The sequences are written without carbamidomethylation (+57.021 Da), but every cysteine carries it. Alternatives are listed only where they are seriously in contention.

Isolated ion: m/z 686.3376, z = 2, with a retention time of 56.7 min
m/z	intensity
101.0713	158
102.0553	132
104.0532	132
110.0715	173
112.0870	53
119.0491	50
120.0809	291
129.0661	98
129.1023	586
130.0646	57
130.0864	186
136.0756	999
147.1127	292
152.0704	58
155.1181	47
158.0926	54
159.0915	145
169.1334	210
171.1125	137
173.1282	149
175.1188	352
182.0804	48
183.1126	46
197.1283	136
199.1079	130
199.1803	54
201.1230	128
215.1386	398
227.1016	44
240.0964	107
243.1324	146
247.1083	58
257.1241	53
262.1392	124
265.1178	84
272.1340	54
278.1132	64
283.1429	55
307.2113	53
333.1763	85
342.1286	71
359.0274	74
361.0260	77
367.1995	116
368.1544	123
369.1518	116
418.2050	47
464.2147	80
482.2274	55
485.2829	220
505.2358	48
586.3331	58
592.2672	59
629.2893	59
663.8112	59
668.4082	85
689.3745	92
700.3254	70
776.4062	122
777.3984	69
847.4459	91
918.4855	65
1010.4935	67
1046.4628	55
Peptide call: TPVM(ox)NLAFDGYK (0.99)
Monoisotopic mass: 1370.6540 Da | Precursor mass error: +4.8 ppm | Intensity explained: 39% | Bond coverage: 6 of 11 | Order taken from the database: T1-P2, V3-L6, G10-Y11
Peak labels: 104.0532 (immonium M), 120.0809 (immonium F), 129.1023 (y1-18), 130.0864 (y1-17), 136.0756 (immonium Y), 147.1127 (y1), 171.1125 (a2), 199.1079 (b2), 367.1995 (y3), 464.2147 (y4-18), 482.2274 (y4), 629.2893 (y5), 700.3254 (y6), 1010.4935 (y9-64)

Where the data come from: This sample is of Arabidopsis thaliana origin. Peptides were produced with trypsin as the protease. These are HCD spectra acquired on Q Exactive HF-X.